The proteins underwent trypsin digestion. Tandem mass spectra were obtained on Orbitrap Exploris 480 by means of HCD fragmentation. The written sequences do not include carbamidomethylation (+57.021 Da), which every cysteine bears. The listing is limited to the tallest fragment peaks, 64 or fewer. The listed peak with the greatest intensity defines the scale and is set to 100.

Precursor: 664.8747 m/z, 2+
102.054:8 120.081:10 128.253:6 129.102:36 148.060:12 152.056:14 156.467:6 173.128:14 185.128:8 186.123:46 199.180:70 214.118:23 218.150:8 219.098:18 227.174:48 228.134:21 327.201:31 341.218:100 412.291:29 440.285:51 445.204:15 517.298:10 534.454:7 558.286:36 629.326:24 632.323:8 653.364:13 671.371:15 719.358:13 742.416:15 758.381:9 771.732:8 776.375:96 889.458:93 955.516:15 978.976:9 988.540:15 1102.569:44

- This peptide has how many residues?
  Residues: 13.

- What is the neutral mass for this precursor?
  Multiplying (m/z − 1.00728) by 2 gives a neutral mass of 1327.735 Da.

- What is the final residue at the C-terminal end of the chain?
  E, glutamate.

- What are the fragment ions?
  341.218 -> b(3)+ | 776.375 -> y(8)+ | 889.458 -> y(9)+ | 199.180 -> a(2)+ | 440.285 -> b(4)+ | 227.174 -> b(2)+ | 186.123 -> GK internal | 1102.569 -> y(11)+ | 327.201 -> INV internal | 412.291 -> a(4)+ | 214.118 -> NV internal | 228.134 -> IN internal | 219.098 -> y(2)+ | 988.540 -> y(10)+ | 719.358 -> y(7)+ | 148.060 -> y(1)+ | 517.298 -> y(5)+ | 632.323 -> y(6)+ | 102.054 -> imm(E) | 185.128 -> LA internal

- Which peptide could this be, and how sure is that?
  IINVLGSDGKLAE
How sure: 99%
Other contenders: none

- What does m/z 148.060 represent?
  Ion y(1)+ is the peak at m/z 148.060: the last residue (E), charge 1+.

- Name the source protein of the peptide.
  fructose-bisphosphate aldolase (DWW10_03040, A0A412YI05, Bacteroides intestinalis), residues 322 to 334; number of other genes with the same peptide: 2.

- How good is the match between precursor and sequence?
  The m/z calculates to 664.8746, so the error is +0.1 ppm.

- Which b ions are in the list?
  b2, b3 and b4.